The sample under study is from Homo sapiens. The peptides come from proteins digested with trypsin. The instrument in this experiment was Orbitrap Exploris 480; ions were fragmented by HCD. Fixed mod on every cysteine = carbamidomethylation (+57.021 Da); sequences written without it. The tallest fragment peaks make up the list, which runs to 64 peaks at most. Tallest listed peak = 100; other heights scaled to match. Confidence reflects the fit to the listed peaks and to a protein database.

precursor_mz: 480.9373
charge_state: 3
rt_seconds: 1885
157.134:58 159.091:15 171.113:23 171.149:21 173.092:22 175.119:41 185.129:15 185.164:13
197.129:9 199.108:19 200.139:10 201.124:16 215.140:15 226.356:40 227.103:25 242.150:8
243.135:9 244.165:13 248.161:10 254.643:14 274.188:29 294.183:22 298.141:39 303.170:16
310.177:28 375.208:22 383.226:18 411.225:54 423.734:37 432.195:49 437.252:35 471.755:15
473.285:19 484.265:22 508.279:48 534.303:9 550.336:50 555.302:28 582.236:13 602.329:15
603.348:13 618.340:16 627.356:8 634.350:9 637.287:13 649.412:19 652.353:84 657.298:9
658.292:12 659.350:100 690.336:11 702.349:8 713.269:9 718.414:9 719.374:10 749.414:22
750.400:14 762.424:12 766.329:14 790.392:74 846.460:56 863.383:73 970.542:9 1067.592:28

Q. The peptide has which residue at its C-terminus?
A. R (arginine).

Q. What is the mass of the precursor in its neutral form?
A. The value is 1439.790 Da, the product of (m/z − 1.00728) and 3.

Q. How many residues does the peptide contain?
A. 14 residues.

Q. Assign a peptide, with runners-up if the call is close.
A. ALPEALPPPATAHR - high, 99%

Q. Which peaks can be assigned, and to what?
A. {"157.134": "a2", "175.119": "y1", "185.129": "b2", "298.141": "internal PEA", "375.208": "y7^2", "411.225": "b4", "423.734": "y8^2", "484.265": "y4", "508.279": "internal PEALP", "555.302": "y5", "634.350": "y6-H2O", "652.353": "y6", "749.414": "y7", "846.460": "y8"}

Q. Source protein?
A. Rho guanine nucleotide exchange factor 17 (ARHGEF17, Q96PE2), residues 888 to 901.

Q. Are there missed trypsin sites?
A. None.

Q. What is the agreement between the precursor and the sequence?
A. Compared with the calculated m/z (480.9368), the error amounts to +1.1 ppm.